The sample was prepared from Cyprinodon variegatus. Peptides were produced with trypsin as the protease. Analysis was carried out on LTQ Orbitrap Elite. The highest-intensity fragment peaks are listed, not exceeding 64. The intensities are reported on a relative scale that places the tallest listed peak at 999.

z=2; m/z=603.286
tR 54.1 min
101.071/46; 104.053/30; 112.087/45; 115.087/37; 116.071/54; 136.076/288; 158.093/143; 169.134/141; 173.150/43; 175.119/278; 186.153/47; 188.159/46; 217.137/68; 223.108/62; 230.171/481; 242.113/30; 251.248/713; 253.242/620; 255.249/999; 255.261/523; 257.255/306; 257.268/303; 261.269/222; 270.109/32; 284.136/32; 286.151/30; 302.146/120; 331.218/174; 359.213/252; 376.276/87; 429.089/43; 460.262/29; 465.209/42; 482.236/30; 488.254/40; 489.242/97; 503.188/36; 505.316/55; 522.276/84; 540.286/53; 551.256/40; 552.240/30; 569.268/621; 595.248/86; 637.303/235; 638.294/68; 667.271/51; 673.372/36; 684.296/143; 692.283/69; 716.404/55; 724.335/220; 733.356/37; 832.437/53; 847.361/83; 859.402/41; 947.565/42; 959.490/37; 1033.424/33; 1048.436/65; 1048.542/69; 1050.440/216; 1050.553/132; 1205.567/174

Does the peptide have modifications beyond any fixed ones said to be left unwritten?
Yes, record a TMT 6/10/11-plex tag on the N-terminus and deamidation on N3.

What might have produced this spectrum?
[TMT6plex]-EYN[Deamidated]SYGSR
Assignment confidence: 0.99

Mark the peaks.
112.087 = imm. R-NH3, 136.076 = imm. Y, 158.093 = y1-NH3, 175.119 = y1, 230.171 = cleaved tag, 302.146 = y3-NH3, 331.218 = a1, 359.213 = b1, 465.209 = y4-NH3, 482.236 = y4, 522.276 = b2, 551.256 = y5-H2O, 552.240 = y5-NH3, 569.268 = y5, 637.303 = b3, 667.271 = y6-NH3, 684.296 = y6, 724.335 = b4, 847.361 = y7, 1205.567 = p